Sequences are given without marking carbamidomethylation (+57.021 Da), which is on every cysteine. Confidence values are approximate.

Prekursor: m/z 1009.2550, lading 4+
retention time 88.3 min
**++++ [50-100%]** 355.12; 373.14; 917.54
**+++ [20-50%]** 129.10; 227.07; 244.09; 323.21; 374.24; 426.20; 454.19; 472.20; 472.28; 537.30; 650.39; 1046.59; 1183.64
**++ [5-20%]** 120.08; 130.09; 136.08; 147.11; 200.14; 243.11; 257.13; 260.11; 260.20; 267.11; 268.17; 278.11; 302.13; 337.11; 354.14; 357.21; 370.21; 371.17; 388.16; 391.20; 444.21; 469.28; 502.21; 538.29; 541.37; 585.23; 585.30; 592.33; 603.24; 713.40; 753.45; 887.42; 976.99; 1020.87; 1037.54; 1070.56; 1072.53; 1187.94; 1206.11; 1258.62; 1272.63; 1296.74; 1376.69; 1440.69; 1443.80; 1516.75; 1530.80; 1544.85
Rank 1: EDQVMQQNPPKFDKIEDMAMLTFLHEPAVLYNLK as its M+1 isotope
Conf.: 85%
Share of listed intensity explained: 77% | Protein: Myosin-7 (MYH7, P12883) | Measured neutral mass: 4032.991 Da (M+1 peak) | Stretches of unproven order: E1-Q3, Q6-N8, P9-L21, P27-V29
Fragment matches: 917.54 -> y8+, 373.14 -> b3+, 355.12 -> b3-H2O+, 1183.64 -> y10+, 1046.59 -> y9+, 472.20 -> b4+, 454.19 -> b4-H2O+, 374.24 -> y3+, 650.39 -> y5+, 537.30 -> y4+, 129.10 -> y1-H2O+, 323.21 -> internal-PPK, 227.07 -> b2-H2O+, 244.09 -> internal-DQ, 147.11 -> y1+, 1296.74 -> y11+, 1020.87 -> y26+++, 592.33 -> y10++, 391.20 -> internal-KFD, 267.11 -> internal-HE, 713.40 -> y12-H2O++, 260.20 -> y2+, 444.21 -> a4+, 388.16 -> internal-MQQ, 1544.85 -> y13+, 260.11 -> internal-MQ, 136.08 -> immonium Y, 1443.80 -> y12+, 120.08 -> immonium F, 257.13 -> internal-QQ, 357.21 -> y3-NH3+, 603.24 -> b5+, 278.11 -> internal-YN, 502.21 -> internal-MQQN, 585.23 -> b5-H2O+, 243.11 -> internal-QN, 585.30 -> internal-PPKFD, 268.17 -> internal-PAV, 1530.80 -> y26++, 371.17 -> internal-QQN, 130.09 -> y1-NH3+, 1187.94 -> y30+++

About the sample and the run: The sample was obtained from Homo sapiens. Sample conditions: clinical group: histologically normal; time: fetal; material: heart; extract: basic reversed-phase peptide fractionation; method: basic reversed-phase fractionation, LTQ Orbitrap Elite; fraction: 15. Peptides were produced with trypsin as the protease. Fragmentation type: HCD.